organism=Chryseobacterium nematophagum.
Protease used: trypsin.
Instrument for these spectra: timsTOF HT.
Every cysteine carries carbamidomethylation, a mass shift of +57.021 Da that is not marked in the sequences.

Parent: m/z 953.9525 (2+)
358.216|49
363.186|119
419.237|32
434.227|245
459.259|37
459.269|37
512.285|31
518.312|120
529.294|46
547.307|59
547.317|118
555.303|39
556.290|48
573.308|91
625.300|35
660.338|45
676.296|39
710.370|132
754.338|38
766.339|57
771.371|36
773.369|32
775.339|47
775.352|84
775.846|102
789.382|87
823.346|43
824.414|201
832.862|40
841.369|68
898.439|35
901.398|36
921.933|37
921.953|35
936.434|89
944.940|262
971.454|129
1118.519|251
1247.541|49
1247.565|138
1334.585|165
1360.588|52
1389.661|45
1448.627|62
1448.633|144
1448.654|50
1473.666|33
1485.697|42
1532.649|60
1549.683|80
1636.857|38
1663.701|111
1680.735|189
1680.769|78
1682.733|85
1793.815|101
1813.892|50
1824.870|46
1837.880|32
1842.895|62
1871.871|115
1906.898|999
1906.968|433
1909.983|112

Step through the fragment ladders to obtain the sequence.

At charge 2+, a precursor m/z of 953.9525 gives a neutral mass of 1905.890 Da.

The y ions, taken from the C-terminus, build up from water plus a proton (19.018):
y? 363.186: +344.168 = an unread stretch
y? 434.227: +71.041 = A
y? 547.307: +113.080 = L/I
y? 710.370: +163.063 = Y
y? 824.414: +114.044 = N
y? 971.454: +147.040 = M(+15.99)
y? 1118.519: +147.065 = F
y? 1247.565: +129.046 = E
y? 1334.585: +87.020 = S
y? 1448.633: +114.048 = N
y? 1549.683: +101.050 = T
y? 1680.735: +131.052 = M
y? 1793.815: +113.080 = L/I
Step from the final y ion to the whole peptide (MH+): 113.08 = L/I

For the b series, read from the N-terminus and start from a proton (1.007):
b? 358.216: +357.209 = an unread stretch
b? 459.259: +101.043 = T
b? 573.308: +114.049 = N
b? 660.338: +87.030 = S
b? 789.382: +129.044 = E
b? 936.434: +147.052 = F
b? 1360.588: +424.154 = an unread stretch
b? 1473.666: +113.078 = L/I

Partial sequence: LLMTNSEFM[Oxidation]NYLA[344.168 Da]. L = Leu or Ile.

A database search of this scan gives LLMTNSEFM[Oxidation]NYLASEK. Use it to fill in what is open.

344.168 Da is SEK, whose residues add up to 344.170.
Peptide mass: 1905.885 Da (calculated).

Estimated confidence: almost certain, 99%
Peaks accounted for: b3 358.216, y3 363.186, y4 434.227, b4 459.259, y5-H2O 529.294, y5 547.307, b5-H2O 555.303, b5-NH3 556.290, b5 573.308, b6 660.338, y6 710.370, y13-H2O++ 766.339, b7-H2O 771.371, y13++ 775.352, y13++ isotope 775.846, b7 789.382, y7 824.414, parent-CH4SO++ 921.953, b8 936.434, parent-H2O++ 944.940, y8 971.454, y9 1118.519, y10 1247.565, y11 1334.585, b11 1360.588, y12 1448.633, b12 1473.666, y13-NH3 1532.649, y13 1549.683, y14-NH3 1663.701, y14 1680.735, y15 1793.815, parent 1906.898